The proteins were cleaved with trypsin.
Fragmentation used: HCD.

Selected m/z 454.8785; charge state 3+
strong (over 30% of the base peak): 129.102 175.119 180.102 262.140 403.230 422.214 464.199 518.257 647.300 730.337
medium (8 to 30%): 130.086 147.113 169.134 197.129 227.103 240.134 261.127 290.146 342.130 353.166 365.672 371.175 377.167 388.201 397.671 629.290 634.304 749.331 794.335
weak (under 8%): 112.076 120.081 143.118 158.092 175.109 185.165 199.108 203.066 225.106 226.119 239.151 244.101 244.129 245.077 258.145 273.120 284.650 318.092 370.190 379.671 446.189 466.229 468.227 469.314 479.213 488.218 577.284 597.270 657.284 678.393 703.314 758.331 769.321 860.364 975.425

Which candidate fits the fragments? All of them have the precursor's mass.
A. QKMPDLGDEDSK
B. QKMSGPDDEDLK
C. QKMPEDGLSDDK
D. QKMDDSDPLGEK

C fits best.

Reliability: 0.99
Annotated peaks: y1 (147.113), y2 (262.140), y3 (377.167), y4 (464.199), y5 (577.284), y6 (634.304), y7 (749.331), y9 (975.425), y9^2 (488.218), b3 (388.201), y1-H2O (129.102), y1-NH3 (130.086), y2-H2O (244.129), y4-H2O (446.189), y8-H2O (860.364), y9-H2O^2 (479.213), b2-H2O (239.151), b2-NH3 (240.134), b2-H2O^2 (120.081), b3-H2O (370.190), b3-NH3 (371.175), b4-NH3 (468.227), b5-NH3 (597.270), b7-NH3 (769.321), int(GLS) (258.145), int(SDD) (318.092), int(PED) (342.130)